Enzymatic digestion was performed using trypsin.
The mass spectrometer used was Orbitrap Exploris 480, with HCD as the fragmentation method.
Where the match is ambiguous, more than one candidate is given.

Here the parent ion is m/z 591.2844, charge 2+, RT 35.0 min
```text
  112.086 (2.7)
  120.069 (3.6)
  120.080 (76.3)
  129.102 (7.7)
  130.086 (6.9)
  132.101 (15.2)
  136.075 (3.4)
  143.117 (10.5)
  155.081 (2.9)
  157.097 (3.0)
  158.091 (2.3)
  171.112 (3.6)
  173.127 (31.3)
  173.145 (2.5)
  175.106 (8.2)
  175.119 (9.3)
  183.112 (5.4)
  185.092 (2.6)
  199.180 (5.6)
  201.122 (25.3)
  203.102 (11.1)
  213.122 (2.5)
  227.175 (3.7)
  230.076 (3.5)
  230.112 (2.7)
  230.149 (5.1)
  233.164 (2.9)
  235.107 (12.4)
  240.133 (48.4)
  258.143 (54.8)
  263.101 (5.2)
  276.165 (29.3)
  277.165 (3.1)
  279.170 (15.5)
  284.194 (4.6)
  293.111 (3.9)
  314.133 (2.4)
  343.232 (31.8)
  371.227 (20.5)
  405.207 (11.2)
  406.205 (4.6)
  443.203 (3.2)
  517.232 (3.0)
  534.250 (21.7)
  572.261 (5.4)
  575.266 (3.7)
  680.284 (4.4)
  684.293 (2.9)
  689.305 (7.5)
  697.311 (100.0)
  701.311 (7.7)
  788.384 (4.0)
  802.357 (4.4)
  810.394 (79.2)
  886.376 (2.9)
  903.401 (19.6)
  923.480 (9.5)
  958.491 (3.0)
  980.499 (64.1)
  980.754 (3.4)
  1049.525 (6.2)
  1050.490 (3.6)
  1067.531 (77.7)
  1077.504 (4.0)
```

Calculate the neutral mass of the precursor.
Take the m/z, subtract 1.00728, multiply what remains by 2, and you get 1180.554 Da.

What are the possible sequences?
{"TTEKDNVDFI": "very high"}

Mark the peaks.
120.080 imm(F) | 132.101 y1 | 175.106 a2 | 185.092 b2-H2O | 203.102 b2 | 279.170 y2 | 314.133 b3-H2O | 443.203 b8-H2O^2+ | 517.232 b9-NH3^2+ | 575.266 b5 | 689.305 b6 | 788.384 b7 | 886.376 b8-NH3 | 903.401 b8 | 1050.490 b9
Probable co-eluting peptide: ISGLIYEETR (2+, m/z 590.81): 175.119 y1 | 201.122 b2 | 258.143 b3 | 276.165 y2 | 371.227 b4 | 405.207 y3 | 534.250 y4 | 697.311 y5 | 810.394 y6 | 923.480 y7 | 980.499 y8 | 1067.531 y9